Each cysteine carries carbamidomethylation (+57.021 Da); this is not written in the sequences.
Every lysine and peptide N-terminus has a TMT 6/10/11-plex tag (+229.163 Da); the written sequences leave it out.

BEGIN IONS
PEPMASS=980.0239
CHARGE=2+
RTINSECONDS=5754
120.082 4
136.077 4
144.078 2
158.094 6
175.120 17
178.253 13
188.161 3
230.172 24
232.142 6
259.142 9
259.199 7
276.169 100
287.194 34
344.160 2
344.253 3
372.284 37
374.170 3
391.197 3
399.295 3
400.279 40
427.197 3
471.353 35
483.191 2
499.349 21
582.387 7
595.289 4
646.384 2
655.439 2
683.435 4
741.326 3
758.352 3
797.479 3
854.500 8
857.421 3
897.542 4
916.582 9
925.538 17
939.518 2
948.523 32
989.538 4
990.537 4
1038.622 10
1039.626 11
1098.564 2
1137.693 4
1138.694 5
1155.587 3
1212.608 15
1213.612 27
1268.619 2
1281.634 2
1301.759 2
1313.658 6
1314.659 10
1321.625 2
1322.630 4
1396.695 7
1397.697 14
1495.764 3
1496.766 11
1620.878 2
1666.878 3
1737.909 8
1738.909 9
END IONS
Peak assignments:
| m/z | ion |
|---|---|
| 175.120 | y1 |
| 276.169 | y2 |
| 391.197 | y3 |
| 595.289 | y5 |
| 758.352 | y6 |
| 857.421 | y7 |
| 1098.564 | y10 |
| 1155.587 | y11 |
| 1212.608 | y12 |
| 1313.658 | y13 |
| 287.194 | b1 |
| 400.279 | b2 |
| 499.349 | b3 |
| 646.384 | b4 |
| 989.538 | b9 |
| 158.094 | y1-NH3 |
| 259.142 | y2-NH3 |
| 374.170 | y3-NH3 |
| 741.326 | y6-NH3 |
| 1396.695 | y14-CH4SO |
| 1495.764 | y15-CH4SO |
| 582.387 | b4-CH4SO |
| 683.435 | b5-CH4SO |
| 797.479 | b7-CH4SO |
| 854.500 | b8-CH4SO |
| 925.538 | b9-CH4SO |
| 1038.622 | b10-CH4SO |
| 1137.693 | b11-CH4SO |
| 259.199 | a1 |
| 372.284 | a2 |
| 471.353 | a3 |
| 483.191 | int(YGFD) |
| 120.082 | F immonium |
| 136.077 | Y immonium |
| 230.172 | tag ion |
| 990.537 | b9 M+1 |
| 1039.626 | b10-CH4SO M+1 |
Peptide call: GIVM[Oxidation]TGGGALVYGFDTR [0.99]
Elemental formula: C84[13C]4H140N21[15N]O26S
Monoisotopic mass: 1958.0134 Da
Precursor mass error: +10.1 ppm
Intensity explained: 71%
Bond coverage: 14 of 16
Taxon: Desulfitobacterium hafniense
Neutral mass: 1958.033 Da

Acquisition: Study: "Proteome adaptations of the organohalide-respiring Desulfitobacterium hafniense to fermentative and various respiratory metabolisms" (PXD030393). The sample was prepared from Desulfitobacterium hafniense DCB-2. Experimental condition: strain: DCB-2; material: cells; extract: OFF-Gel peptide fraction; fraction: 07. Proteins were cut into peptides with trypsin. Run on Orbitrap Fusion Lumos, fragmented with HCD.